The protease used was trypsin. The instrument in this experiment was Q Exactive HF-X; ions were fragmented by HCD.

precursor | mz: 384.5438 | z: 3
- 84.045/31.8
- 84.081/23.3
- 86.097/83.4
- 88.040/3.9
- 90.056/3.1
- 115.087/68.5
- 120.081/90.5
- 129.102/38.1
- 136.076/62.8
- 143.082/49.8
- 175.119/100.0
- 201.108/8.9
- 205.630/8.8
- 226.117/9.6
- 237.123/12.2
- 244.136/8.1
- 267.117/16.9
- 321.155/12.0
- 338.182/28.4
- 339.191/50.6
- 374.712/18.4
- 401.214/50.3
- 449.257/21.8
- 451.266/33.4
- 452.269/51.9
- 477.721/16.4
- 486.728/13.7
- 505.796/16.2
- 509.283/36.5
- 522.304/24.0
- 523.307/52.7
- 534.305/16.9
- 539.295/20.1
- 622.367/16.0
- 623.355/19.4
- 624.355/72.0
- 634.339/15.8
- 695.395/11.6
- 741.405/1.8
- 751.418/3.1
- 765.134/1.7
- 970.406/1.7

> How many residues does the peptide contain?
Length: 10 residues.

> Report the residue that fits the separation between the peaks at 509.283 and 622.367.
Here the gap is 113.084, a match for leucine or isoleucine (L/I) with its residue mass of 113.084.

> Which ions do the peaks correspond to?
y1 (175.119), y3 (401.214), y3++ (201.108), b5 (509.283), b6 (622.367), imm(E-H2O) (84.045), imm(L/I) (86.097)

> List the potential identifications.
SRPPALEPER
Certainty: very high, 99%
Other contenders: n/a

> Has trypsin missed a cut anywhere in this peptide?
No site was missed.

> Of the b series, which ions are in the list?
b5 and b6.